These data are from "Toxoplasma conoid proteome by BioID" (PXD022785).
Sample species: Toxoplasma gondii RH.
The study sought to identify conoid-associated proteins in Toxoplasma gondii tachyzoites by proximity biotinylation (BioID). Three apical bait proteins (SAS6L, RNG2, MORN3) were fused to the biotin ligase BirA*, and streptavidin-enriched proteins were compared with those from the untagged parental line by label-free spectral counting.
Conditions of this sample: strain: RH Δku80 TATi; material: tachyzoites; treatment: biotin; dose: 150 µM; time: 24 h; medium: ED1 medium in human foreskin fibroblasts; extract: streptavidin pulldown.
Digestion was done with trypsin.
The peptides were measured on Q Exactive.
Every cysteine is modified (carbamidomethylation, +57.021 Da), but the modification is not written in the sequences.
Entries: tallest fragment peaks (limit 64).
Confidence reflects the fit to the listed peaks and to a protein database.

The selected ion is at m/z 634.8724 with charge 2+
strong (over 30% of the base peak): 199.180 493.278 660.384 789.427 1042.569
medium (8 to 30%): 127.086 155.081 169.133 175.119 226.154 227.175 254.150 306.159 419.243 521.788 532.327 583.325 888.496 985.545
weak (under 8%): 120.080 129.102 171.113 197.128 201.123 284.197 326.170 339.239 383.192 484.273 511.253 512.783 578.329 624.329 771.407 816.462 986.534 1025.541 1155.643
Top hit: LLGPVEQILMR (99%)
Calculated monoisotopic mass: 1267.7322 Da | Error: -1.6 ppm | Share of listed intensity explained: 93% | Bond coverage: 10 of 10 | Protein: cAMP-dependent protein kinase regulatory subunit (BN1205_089740, A0A0F7UTU3) | Location: 354-364
Labelled peaks:
175.119  y1
306.159  y2
419.243  y3
532.327  y4
660.384  y5
789.427  y6
888.496  y7
985.545  y8
493.278  y8²⁺
1042.569  y9
521.788  y9²⁺
1155.643  y10
578.329  y10²⁺
227.175  b2
284.197  b3
484.273  y8-H2O²⁺
1025.541  y9-NH3
512.783  y9-H2O²⁺
199.180  a2
127.086  internal GP-CO
155.081  internal GP
169.133  internal PV-CO
171.113  internal LG
197.128  internal PV
254.150  internal GPV
326.170  internal PVE
383.192  internal GPVE